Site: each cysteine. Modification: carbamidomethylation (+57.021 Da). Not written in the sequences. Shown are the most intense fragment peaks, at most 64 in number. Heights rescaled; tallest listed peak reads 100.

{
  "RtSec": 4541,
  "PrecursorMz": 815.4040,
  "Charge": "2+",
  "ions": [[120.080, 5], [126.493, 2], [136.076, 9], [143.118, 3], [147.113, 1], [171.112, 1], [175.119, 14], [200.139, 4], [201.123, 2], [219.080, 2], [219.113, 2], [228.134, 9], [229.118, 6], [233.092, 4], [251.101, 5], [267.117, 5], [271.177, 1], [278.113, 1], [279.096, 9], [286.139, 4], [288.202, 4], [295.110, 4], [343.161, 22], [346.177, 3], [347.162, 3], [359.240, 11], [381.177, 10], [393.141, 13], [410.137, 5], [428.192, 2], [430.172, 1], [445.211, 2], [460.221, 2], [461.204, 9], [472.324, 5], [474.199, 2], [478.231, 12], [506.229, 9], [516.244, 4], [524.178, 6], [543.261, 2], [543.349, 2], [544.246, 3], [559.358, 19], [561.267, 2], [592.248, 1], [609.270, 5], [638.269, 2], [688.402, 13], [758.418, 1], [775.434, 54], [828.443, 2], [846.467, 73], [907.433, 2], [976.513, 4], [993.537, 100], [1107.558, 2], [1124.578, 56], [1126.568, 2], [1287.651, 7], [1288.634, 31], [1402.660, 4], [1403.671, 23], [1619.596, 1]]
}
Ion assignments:
175.119	y1
288.202	y2
359.240	y3
472.324	y4
559.358	y5
688.402	y6
775.434	y7
846.467	y8
993.537	y9
1124.578	y10
1287.651	y11
1402.660	y12
228.134	b3
343.161	b4
506.229	b5
271.177	y2-NH3
976.513	y9-NH3
1107.558	y10-NH3
200.139	a3
478.231	a5
143.118	GI-CO internal
171.112	GI internal
201.123	SI internal
219.113	FA internal
229.118	ID internal
251.101	DY-CO internal
267.117	YM-CO internal
279.096	DY internal
286.139	GID internal
295.110	YM internal
410.137	DYM internal
120.080	Imm-F
136.076	Imm-Y
Leading candidate: GGIDYMFASESIALR - secure, 99%
Mods: none
Monoisotopic mass: 1628.7868 Da
Precursor mass error: +4.0 ppm
Intensity explained: 77%
Bonds covered: 12 of 14
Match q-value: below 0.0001
Organism: Sordaria macrospora
Neutral mass: 1628.793 Da

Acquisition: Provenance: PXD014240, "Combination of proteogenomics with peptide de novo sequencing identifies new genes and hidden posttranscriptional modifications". Source species: Sordaria macrospora. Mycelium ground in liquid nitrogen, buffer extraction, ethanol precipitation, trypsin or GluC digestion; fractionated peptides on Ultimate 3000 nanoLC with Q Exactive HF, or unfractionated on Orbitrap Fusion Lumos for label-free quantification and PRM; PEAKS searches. Conditions of this sample: strain: R19027 (wild type); genotype: wild type; genome: PRJNA391581; material: mycelium; time: 7 days; medium: BMM liquid medium; method: trypsin digestion, pH 8. Proteins were subjected to digestion with trypsin.